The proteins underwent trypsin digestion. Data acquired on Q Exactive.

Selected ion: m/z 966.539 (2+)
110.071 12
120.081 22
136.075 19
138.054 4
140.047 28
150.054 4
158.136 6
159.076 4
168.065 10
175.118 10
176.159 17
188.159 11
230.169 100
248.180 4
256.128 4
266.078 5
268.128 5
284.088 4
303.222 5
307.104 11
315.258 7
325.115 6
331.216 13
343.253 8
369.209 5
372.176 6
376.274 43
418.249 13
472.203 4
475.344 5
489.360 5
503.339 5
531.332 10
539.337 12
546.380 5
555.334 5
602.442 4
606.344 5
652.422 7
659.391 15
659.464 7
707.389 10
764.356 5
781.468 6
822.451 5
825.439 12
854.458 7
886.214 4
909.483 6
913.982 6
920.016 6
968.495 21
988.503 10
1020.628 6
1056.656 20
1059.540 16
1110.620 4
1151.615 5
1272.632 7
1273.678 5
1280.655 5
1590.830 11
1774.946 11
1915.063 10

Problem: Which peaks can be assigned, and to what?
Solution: imm(Y) 136.08, intact tag 230.17, a1 303.22, b1 331.22, int(LEE) 372.18, y1 376.27, b2 418.25, a3 503.34, b3 531.33, y2 539.34, y3 652.42, b4 659.39, y4 781.47, b5 822.45, b6 909.48, y7 1110.62, b8 1151.62, y8 1273.68, b9 1280.66

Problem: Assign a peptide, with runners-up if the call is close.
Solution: (tmt)-TSIQYSLEELYK(tmt), probability 0.99

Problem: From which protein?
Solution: Cullin N-terminal domain-containing protein (NEMVEDRAFT_v1g90580, A7RQY8), residues 37 to 48.

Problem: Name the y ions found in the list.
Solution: y1, y2, y3, y4, y7 and y8.

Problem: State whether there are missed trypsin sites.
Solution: There are none.

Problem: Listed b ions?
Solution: b1, b2, b3, b4, b5, b6, b8 and b9.